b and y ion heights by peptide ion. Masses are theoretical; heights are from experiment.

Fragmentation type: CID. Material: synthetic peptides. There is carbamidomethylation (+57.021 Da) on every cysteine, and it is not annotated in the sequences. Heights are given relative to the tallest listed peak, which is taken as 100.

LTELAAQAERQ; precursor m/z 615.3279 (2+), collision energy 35
(215.1390 4%) "b2+"
(303.1775 40%) "y2+"
(316.1616 1%) "y5++"
(344.1816 12%) "b3+"
(387.1987 3%) "y7++"
(432.2201 37%) "y3+"
(443.7407 1%) "y8++"
(457.2657 17%) "b4+"
(503.2572 46%) "y4+"
(508.2620 13%) "y9++"
(528.3028 38%) "b5+"
(542.2933 47%) "b10++"
(558.7858 9%) "y10++"
(599.3399 32%) "b6+"
(631.3158 45%) "y5+"
(702.3529 74%) "y6+"
(727.3985 30%) "b7+"
(773.3900 56%) "y7+"
(798.4356 26%) "b8+"
(886.4741 17%) "y8+"
(927.4782 37%) "b9+"
(1015.5167 13%) "y9+"
(1083.5793 100%) "b10+"
(1116.5643 1%) "y10+"

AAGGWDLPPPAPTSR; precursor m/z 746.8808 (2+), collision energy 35
(443.2037 2%) "b5+"
(460.2514 8%) "y4+"
(558.2307 5%) "b6+"
(618.8222 2%) "y11++"
(628.3413 3%) "y6+"
(647.3329 2%) "y12++"
(671.3148 48%) "b7+"
(675.8437 2%) "y13++"
(711.3622 4%) "y14++"
(725.3940 18%) "y7+"
(768.3675 4%) "b8+"
(822.4468 100%) "y8+"
(865.4203 2%) "b9+"
(935.5309 6%) "y9+"
(1033.5101 6%) "b11+"
(1050.5579 5%) "y10+"
(1231.6106 1%) "b13+"

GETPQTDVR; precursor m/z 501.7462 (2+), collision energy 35
(175.1190 3%) "y1+"
(187.0713 13%) "b2+"
(274.1874 35%) "y2+"
(288.1190 33%) "b3+"
(309.6639 1%) "y5++"
(358.1903 91%) "y6++"
(385.1718 5%) "b4+"
(389.2143 5%) "y3+"
(408.7141 100%) "y7++"
(490.2620 7%) "y4+"
(513.2303 1%) "b5+"
(614.2780 3%) "b6+"
(618.3206 3%) "y5+"
(715.3734 73%) "y6+"
(729.3050 9%) "b7+"
(816.4210 17%) "y7+"
(828.3734 4%) "b8+"

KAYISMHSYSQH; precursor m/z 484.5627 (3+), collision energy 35
(156.0768 17%) "y1+"
(200.1394 1%) "b2+"
(284.1353 2%) "y2+"
(311.1350 1%) "y5++"
(347.6833 1%) "b6++"
(363.2027 2%) "b3+"
(371.1674 7%) "y3+"
(379.6645 10%) "y6++"
(416.2127 12%) "b7++"
(445.1847 9%) "y7++"
(459.7287 29%) "b8++"
(476.2867 12%) "b4+"
(488.7007 3%) "y8++"
(534.2307 8%) "y4+"
(541.2604 10%) "b9++"
(545.2427 14%) "y9++"
(563.3188 6%) "b5+"
(584.7764 11%) "b10++"
(621.2627 30%) "y5+"
(626.7744 29%) "y10++"
(648.8057 14%) "b11++"
(662.2930 100%) "y11++"
(694.3593 9%) "b6+"
(758.3217 5%) "y6+"
(831.4182 1%) "b7+"
(889.3621 1%) "y7+"
(976.3942 3%) "y8+"
(1168.5455 2%) "b10+"

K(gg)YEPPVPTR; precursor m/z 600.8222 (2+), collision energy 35
(373.2194 38%) "y3+"
(406.2085 18%) "b2+"
(472.2878 3%) "y4+"
(535.2511 69%) "b3+"
(569.3406 5%) "y5+"
(632.3038 1%) "b4+"
(666.3933 100%) "y6+"
(795.4359 34%) "y7+"
(828.4250 31%) "b6+"
(958.4993 3%) "y8+"
(1026.5255 1%) "b8+"

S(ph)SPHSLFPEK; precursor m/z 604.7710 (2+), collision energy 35
(255.0377 3%) "b2+"
(276.1554 4%) "y2+"
(317.1840 2%) "y5++"
(345.1364 3%) "b6++"
(352.0904 2%) "b3+"
(360.7000 4%) "y6++"
(373.2082 61%) "y3+"
(418.6706 4%) "b7++"
(429.2294 26%) "y7++"
(467.1969 2%) "b8++"
(477.7558 100%) "y8++"
(489.1494 16%) "b4+"
(520.2766 39%) "y4+"
(521.2719 24%) "y9++"
(531.7183 8%) "b9++"
(576.1814 19%) "b5+"
(633.3607 10%) "y5+"
(689.2654 16%) "b6+"
(720.3926 30%) "y6+"
(836.3339 28%) "b7+"
(857.4516 86%) "y7+"
(954.5043 3%) "y8+"
(1062.4292 8%) "b9+"

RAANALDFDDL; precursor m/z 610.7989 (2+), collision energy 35
(228.1455 3%) "b2+"
(247.1288 19%) "y2+"
(299.1826 6%) "b3+"
(356.6905 5%) "b7++"
(362.1558 13%) "y3+"
(413.2256 16%) "b4+"
(430.2247 19%) "b8++"
(484.2627 23%) "b5+"
(487.7382 12%) "b9++"
(509.2242 55%) "y4+"
(545.2516 100%) "b10++"
(597.3467 88%) "b6+"
(624.2512 31%) "y5+"
(712.3737 91%) "b7+"
(737.3352 16%) "y6+"
(808.3723 13%) "y7+"
(859.4421 55%) "b8+"
(922.4153 5%) "y8+"
(974.4690 55%) "b9+"
(993.4524 3%) "y9+"
(1089.4960 35%) "b10+"

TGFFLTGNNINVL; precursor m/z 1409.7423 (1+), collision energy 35
(743.4046 4%) "y7+"
(838.4094 2%) "b8+"
(844.4523 7%) "y8+"
(952.4523 4%) "b9+"
(957.5364 5%) "y9+"
(1065.5364 30%) "b10+"
(1104.6047 4%) "y10+"
(1179.5793 11%) "b11+"
(1251.6732 3%) "y11+"
(1278.6477 100%) "b12+"

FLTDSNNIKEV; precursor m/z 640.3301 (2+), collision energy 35
(247.1288 3%) "y2+"
(261.1598 5%) "b2+"
(362.2074 3%) "b3+"
(375.2238 13%) "y3+"
(477.2344 3%) "b4+"
(488.3079 3%) "y4+"
(510.2538 5%) "y9++"
(517.2693 3%) "b9++"
(564.2664 4%) "b5+"
(581.7906 100%) "b10++"
(602.3508 3%) "y5+"
(716.3937 2%) "y6+"
(792.3522 2%) "b7+"
(803.4258 4%) "y7+"
(905.4363 10%) "b8+"
(918.4527 7%) "y8+"
(1019.5004 17%) "y9+"
(1033.5312 12%) "b9+"
(1132.5845 2%) "y10+"
(1162.5739 7%) "b10+"